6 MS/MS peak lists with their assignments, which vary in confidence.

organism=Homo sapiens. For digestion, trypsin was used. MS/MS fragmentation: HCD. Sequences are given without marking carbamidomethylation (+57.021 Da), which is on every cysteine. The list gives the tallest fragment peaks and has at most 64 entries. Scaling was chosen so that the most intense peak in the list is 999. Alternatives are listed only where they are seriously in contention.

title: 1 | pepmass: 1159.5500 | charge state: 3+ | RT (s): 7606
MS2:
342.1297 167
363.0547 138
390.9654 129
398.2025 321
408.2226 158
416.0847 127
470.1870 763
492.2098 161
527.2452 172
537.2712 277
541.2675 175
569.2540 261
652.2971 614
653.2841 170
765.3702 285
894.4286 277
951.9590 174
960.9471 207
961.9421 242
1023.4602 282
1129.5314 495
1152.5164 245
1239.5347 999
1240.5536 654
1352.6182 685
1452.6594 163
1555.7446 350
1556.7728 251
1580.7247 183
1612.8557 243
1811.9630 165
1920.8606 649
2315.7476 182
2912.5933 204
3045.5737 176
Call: SAGTVELDDQIQANLPDEQVLSEEEIDENFK at M+1 (highly likely)
Peak assignments:
1239.53 → y10
470.19 → int(PDEQ)
1352.62 → y11
1240.55 → b12-NH3
1920.86 → y16
652.30 → y5
1129.53 → b11
1555.74 → b15
398.20 → b5-H2O
765.37 → y6
1023.46 → y8
537.27 → y4
894.43 → y7
569.25 → int(PDEQV)
1152.52 → y9
960.95 → y16++
527.25 → b6-H2O
342.13 → int(PDE)
408.22 → y3

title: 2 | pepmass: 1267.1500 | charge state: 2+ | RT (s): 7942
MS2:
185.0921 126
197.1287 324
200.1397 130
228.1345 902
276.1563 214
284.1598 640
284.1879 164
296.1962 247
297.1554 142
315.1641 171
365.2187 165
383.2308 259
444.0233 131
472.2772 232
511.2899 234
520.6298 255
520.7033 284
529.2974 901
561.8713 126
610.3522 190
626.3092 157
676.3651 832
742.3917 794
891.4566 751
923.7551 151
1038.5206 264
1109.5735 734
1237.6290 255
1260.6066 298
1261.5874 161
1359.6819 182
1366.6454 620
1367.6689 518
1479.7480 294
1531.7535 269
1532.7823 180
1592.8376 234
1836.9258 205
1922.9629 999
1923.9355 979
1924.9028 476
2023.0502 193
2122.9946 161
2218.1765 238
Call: NLSPVVSN[Deamidated]ELLEQAFSQFGPVEK (about even); alternatively NLSPVVSNELLEQAFSQFGPVEK at M+1 (about even)
Peak assignments for the first candidate:
1923.94 → y17
228.13 → b2
529.30 → y5
676.37 → y6
891.46 → y8
1109.57 → y10
284.16 → int(SPV)
1366.65 → y12
197.13 → int(PV)
1479.75 → y13
1038.52 → y9
383.23 → int(SPVV)
1237.63 → y11
296.20 → int(PVV)
511.29 → b5
1592.84 → y14
472.28 → y4
276.16 → y2
1836.93 → y16
610.35 → b6
315.16 → b3
297.16 → b3-H2O
200.14 → a2
185.09 → int(SP)

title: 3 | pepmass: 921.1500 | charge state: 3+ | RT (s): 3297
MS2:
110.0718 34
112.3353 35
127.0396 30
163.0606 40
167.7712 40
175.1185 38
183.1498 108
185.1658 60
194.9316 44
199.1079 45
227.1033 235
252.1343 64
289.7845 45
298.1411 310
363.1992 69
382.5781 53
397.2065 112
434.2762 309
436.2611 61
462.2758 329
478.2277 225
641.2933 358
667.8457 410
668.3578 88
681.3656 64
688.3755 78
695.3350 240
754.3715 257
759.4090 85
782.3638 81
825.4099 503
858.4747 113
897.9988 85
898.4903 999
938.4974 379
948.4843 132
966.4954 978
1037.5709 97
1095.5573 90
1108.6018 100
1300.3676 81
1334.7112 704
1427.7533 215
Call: LASPPSQGEVPPGPLPEAVLALYN[Deamidated]STR (highly likely)
Peak assignments:
898.49 → y17++
966.50 → b10
1334.71 → y12
825.41 → y7
667.85 → y12++
938.50 → y8
641.29 → y5
462.28 → int(PPGPL)
298.14 → int(PEA)
754.37 → y6
227.10 → int(PE)
478.23 → y4
1427.75 → b15
948.48 → b10-H2O
397.21 → int(PEAV)
1108.60 → y10
1037.57 → y9
363.20 → y3
252.13 → int(PPG)
681.37 → b7
199.11 → int(PE-CO)
175.12 → y1

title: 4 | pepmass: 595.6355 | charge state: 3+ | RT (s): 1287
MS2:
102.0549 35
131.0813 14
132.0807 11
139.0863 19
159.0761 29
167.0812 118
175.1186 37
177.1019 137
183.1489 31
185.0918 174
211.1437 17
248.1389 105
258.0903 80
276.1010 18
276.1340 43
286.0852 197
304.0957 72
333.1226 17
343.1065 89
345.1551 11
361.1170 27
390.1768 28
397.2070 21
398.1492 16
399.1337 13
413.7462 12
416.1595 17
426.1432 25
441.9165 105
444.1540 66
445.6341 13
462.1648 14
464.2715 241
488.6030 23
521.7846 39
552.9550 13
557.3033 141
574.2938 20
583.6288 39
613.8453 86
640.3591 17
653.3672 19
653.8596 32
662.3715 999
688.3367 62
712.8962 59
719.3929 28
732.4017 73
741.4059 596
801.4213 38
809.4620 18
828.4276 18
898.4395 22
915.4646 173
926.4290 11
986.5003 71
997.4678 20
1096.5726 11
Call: [Carbamyl]-EMGTPLADTPTRPVTR (almost certain)
Peak assignments:
662.37 → y12++
741.41 → y14++
464.27 → y8++
286.09 → b2-H2O
557.30 → y10++
343.11 → b3-H2O
613.85 → y11++
732.40 → y14-H2O++
304.10 → b2
444.15 → b4-H2O
712.90 → y13++
521.78 → y9++
175.12 → y1
102.05 → Imm-E
653.86 → y12-NH3++
183.15 → int(PL-CO)
159.08 → int(GT)
361.12 → b3
397.21 → int(PLAD)
653.37 → y12-H2O++
809.46 → y7-NH3
276.10 → a2
211.14 → int(PL)
333.12 → a3
131.08 → int(GT-CO)
462.16 → b4
413.75 → y7++
1096.57 → y10-NH3

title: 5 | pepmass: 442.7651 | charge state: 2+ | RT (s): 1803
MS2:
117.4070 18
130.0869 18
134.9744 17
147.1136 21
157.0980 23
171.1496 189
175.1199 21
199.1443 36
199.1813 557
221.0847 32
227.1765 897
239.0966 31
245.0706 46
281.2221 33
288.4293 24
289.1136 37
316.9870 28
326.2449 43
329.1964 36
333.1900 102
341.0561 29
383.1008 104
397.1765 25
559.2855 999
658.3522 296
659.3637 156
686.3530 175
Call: Q[Deamidated]PVILWK (about even)
Peak assignments:
333.19 → y2
147.11 → y1
130.09 → y1-NH3

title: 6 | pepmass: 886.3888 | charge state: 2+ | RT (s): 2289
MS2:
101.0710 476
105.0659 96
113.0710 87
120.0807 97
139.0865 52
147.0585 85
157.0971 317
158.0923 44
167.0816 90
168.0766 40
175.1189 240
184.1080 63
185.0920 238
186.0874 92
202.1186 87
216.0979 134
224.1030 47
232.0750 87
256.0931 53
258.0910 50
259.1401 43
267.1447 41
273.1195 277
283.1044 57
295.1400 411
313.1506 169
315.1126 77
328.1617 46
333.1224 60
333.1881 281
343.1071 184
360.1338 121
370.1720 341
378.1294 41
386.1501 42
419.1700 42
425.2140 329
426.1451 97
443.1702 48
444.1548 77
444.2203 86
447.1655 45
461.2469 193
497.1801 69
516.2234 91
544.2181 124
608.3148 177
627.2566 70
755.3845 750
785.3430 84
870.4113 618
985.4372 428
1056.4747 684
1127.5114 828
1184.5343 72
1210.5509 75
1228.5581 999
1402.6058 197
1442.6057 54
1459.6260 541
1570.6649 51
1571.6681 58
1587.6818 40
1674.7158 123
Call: [Carbamyl]-PSQGMTAADDFFQGTR (almost certain)
Peak assignments:
1228.56 → y11
1127.51 → y10
755.38 → y6
1056.47 → y9
870.41 → y7
101.07 → Imm-Q
985.44 → y8
333.19 → y3
273.12 → int(SQG)
175.12 → y1
461.25 → y4
608.31 → y5
216.10 → int(SQ)
544.22 → b5
120.08 → Imm-F
186.09 → int(QG)
516.22 → a5
113.07 → a1
444.22 → y4-NH3
1210.55 → y11-H2O
627.26 → b6-H2O
328.16 → a3
158.09 → y1-NH3
259.14 → y2-NH3
378.13 → int(DDF)